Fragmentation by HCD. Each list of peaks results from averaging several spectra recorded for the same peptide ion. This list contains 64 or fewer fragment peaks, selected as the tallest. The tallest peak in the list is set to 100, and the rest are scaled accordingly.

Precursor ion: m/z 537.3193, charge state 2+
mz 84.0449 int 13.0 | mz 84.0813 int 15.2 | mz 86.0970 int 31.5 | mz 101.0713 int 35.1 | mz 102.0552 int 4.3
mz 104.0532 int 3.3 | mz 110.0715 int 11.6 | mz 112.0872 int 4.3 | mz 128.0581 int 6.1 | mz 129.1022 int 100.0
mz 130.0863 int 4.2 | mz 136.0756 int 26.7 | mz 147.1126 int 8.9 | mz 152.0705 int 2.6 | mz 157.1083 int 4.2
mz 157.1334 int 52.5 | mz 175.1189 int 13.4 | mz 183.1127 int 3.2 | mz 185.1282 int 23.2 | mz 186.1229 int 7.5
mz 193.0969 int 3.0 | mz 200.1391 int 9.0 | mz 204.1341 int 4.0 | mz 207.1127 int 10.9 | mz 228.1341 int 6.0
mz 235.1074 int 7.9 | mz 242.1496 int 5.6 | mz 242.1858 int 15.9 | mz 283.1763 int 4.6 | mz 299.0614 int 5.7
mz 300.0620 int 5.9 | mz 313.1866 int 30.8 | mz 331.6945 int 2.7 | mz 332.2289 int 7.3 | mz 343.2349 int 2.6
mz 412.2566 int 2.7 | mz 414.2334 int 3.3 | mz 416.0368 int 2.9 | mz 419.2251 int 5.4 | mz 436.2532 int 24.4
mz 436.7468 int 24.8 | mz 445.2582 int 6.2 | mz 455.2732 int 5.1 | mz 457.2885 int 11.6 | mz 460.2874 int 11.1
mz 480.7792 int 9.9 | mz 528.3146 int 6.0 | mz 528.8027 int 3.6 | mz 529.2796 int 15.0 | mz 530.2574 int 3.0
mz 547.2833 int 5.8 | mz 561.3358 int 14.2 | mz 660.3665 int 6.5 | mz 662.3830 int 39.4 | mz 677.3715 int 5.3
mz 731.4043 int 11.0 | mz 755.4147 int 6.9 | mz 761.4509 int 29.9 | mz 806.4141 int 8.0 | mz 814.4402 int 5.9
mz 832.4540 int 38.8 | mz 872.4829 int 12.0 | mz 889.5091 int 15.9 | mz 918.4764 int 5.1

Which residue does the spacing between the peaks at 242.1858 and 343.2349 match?
gap=101.0491; residue=threonine (T); residue mass=101.0477

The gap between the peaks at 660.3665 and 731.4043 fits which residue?
The residue mass of alanine (A) is 71.0371, which matches the gap of 71.0378.

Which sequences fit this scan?
LKTAIQNTGK
Conf.: 0.99

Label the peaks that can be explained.
Imm-Q-NH3 84.0449, Imm-K-NH3 84.0813, Imm-L/I 86.0970, Imm-Q 101.0713, y1-H2O 129.1022, y1-NH3 130.0863, y1 147.1126, y2-H2O 186.1229, y2 204.1341, b2 242.1858, internal-AIQ 313.1866, b3 343.2349, internal-TAIQ 414.2334, y4 419.2251, y9(2+) 480.7792, precursor-H2O(2+) 528.3146, precursor-NH3(2+) 528.8027, y5-NH3 530.2574, y5 547.2833, y6 660.3665, y7 731.4043, y8-H2O 814.4402, y8 832.4540